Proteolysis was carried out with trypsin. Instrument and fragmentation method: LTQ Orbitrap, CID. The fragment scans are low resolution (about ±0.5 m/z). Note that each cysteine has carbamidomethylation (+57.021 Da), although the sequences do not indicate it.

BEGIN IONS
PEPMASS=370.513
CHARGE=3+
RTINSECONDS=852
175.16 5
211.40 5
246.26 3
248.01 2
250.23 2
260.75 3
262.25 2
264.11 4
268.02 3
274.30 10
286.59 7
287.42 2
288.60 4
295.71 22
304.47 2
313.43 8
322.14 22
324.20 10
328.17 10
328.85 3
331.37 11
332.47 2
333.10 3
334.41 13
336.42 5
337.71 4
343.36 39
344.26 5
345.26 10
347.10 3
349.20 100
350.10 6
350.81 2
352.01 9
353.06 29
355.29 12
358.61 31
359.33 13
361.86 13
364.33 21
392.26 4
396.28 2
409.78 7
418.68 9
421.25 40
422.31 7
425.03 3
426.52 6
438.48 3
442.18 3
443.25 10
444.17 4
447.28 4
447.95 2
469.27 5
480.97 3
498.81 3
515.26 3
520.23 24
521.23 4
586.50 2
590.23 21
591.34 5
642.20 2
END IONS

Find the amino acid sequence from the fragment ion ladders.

Neutral precursor mass: 1108.517 Da, from m/z 370.513 at charge 3+.

Here is the y series, read from the C-terminus and starting from water plus a proton (19.018):
y1 175.16: +156.14 = R
y2 274.30: +99.14 = V
y3 421.25: +146.95 = a gap consistent with F, or M(+15.99)
y4 520.23: +98.98 = V
Last y -> MH+ (whole peptide): 589.29 = an unread stretch

b ions in order from the N-terminus, measured from a proton (1.007):
b ion 328.17: +327.16 = an unread stretch
b ion 443.25: +115.08 = D
b ion 590.23: +146.98 = a gap consistent with F, or M(+15.99)

These steps get as far as [gap 327.16]D[gap 146.98]V[gap 146.95]VR, leaving the gaps open.

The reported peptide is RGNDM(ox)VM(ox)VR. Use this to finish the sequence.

327.16: RGN, 327.166 by calculation
146.98: M(ox), 147.035 by calculation
146.95: M(ox), 147.035 by calculation
Calculated mass 1108.512 Da; observed 1108.517 Da.

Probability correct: 99%
Fragment matches:
175.16 → y(1)
274.30 → y(2)
295.71 → b(5)^2+
328.17 → b(3)
334.41 → y(5)^2+
345.26 → b(6)^2+
418.68 → b(7)^2+
421.25 → y(3)
422.31 → y(3) 13C
443.25 → b(4)
444.17 → b(4) 13C
520.23 → y(4)
521.23 → y(4) 13C
590.23 → b(5)
591.34 → b(5) 13C